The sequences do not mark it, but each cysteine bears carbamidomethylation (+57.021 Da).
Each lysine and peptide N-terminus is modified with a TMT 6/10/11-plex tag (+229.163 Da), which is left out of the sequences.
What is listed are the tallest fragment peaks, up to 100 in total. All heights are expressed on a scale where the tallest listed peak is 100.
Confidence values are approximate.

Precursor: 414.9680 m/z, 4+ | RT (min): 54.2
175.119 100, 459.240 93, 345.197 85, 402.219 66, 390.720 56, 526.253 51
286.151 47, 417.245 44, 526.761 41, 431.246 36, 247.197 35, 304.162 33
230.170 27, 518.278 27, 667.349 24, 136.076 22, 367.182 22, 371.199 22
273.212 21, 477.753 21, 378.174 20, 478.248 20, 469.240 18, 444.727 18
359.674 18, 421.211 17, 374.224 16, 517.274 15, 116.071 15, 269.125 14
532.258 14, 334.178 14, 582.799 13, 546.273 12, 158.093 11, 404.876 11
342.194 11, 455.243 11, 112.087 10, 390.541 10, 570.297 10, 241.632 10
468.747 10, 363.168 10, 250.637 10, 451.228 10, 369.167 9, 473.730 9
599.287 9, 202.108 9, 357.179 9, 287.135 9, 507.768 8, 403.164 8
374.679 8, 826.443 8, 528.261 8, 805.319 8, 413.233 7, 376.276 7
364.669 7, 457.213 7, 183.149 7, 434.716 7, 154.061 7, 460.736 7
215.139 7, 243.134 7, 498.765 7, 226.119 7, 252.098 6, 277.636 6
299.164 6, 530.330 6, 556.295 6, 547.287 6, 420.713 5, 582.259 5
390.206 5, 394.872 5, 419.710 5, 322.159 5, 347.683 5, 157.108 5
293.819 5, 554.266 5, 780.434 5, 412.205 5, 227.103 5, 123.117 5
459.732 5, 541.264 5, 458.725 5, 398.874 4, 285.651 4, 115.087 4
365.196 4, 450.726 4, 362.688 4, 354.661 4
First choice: unidentified

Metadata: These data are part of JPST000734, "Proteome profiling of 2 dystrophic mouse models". This one is from Mus musculus. Sample conditions: strain: C57BL/6 background; material: tibialis anterior muscle; health: mixed: healthy and Duchenne muscular dystrophy models; time: 80 weeks of age; multiplexed genotypes: wild type, mdx, mdx52 (3 mice each); fraction: IEF fraction 34. The proteins had been digested by trypsin. Run on Q Exactive, fragmented with HCD.